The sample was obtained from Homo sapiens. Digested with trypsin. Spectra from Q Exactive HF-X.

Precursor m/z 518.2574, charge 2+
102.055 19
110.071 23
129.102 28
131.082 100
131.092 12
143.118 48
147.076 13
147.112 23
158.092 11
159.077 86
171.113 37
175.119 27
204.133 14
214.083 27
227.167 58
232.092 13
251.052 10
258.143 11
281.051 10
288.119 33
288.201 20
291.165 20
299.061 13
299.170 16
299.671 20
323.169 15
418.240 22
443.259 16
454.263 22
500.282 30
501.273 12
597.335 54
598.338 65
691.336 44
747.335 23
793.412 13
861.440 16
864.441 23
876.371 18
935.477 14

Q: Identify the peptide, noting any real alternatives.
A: SSGLGTDVGSR
Est. probability: 99%
Alternatives: none

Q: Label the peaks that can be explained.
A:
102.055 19 unknown
110.071 23 unknown
129.102 28 unknown
131.082 100 unknown
131.092 12 unknown
143.118 48 unknown
147.076 13 a2
147.112 23 unknown
158.092 11 y1-NH3
159.077 86 unknown
171.113 37 unknown
175.119 27 y1
204.133 14 unknown
214.083 27 b3-H2O
227.167 58 unknown
232.092 13 b3
251.052 10 unknown
258.143 11 unknown
281.051 10 unknown
288.119 33 unknown
288.201 20 unknown
291.165 20 unknown
299.061 13 unknown
299.170 16 unknown
299.671 20 unknown
323.169 15 unknown
418.240 22 y4
443.259 16 unknown
454.263 22 unknown
500.282 30 unknown
501.273 12 unknown
597.335 54 unknown
598.338 65 unknown
691.336 44 y7
747.335 23 unknown
793.412 13 unknown
861.440 16 y9
864.441 23 unknown
876.371 18 unknown
935.477 14 unknown

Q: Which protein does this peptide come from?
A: Myotubularin-related protein 5 (SBF1, O95248), residues 1288 to 1298.

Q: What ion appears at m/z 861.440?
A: m/z 861.440 = y9; the last 9 residues (GLGTDVGSR), charge 1+.

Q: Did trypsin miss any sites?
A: None were missed.